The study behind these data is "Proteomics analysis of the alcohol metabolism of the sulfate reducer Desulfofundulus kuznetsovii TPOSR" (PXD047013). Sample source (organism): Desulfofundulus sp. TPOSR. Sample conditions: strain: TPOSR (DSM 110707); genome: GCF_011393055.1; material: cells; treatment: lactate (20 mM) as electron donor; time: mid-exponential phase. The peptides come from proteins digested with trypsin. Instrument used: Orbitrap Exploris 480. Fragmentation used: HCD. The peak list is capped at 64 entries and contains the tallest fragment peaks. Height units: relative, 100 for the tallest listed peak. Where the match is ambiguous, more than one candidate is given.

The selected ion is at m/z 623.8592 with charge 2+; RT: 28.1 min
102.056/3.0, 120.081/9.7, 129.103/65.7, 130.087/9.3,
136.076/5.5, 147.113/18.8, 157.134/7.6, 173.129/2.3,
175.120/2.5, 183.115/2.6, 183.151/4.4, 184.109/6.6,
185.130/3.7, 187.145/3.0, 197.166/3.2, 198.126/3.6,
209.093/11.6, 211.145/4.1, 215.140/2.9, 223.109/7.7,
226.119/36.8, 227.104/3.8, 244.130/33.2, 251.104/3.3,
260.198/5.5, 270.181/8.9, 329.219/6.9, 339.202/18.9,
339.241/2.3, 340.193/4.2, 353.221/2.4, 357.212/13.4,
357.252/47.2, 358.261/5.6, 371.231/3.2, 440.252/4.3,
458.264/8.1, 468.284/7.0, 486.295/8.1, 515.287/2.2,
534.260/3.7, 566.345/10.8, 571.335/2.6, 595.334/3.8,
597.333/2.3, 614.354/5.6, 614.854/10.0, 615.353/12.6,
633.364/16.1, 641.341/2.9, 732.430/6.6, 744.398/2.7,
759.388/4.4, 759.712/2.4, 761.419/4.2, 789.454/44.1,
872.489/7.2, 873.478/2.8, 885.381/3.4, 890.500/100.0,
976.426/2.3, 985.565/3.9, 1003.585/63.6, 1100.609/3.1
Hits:
  DKLTGVFEPLK (prob. 0.99)
Monoisotopic mass: 1245.6969 Da; Precursor error: +5.6 ppm; Bonds covered: 10 of 10; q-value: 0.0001; Source protein: DUF2442 domain-containing protein (GFC01_06255, A0A6N7IQK5); Measured neutral mass: 1245.704 Da; Order taken from the database: none
Fragment ions:
y1 147.113
y2 260.198
y3 357.252
y4 486.295
y5 633.364
y6 732.430
y7 789.454
y8 890.500
y9 1003.585
y10++ 566.345
b2 244.130
b3 357.212
b4 458.264
b5 515.287
b6 614.354
b7 761.419
b10 1100.609
y1-H2O 129.103
y1-NH3 130.087
y3-H2O 339.241
y4-H2O 468.284
y8-H2O 872.489
y8-NH3 873.478
y9-H2O 985.565
b2-H2O 226.119
b2-NH3 227.104
b3-H2O 339.202
b4-H2O 440.252
b6-NH3 597.333
b7-NH3 744.398
a3 329.219
p-H2O++ 614.854
int. PL-CO 183.151
int. LT-CO 187.145
int. PL 211.145
int. LT 215.140
int. LTGV 371.231
immonium E 102.056
immonium F 120.081
p-H2O++ M+1 615.353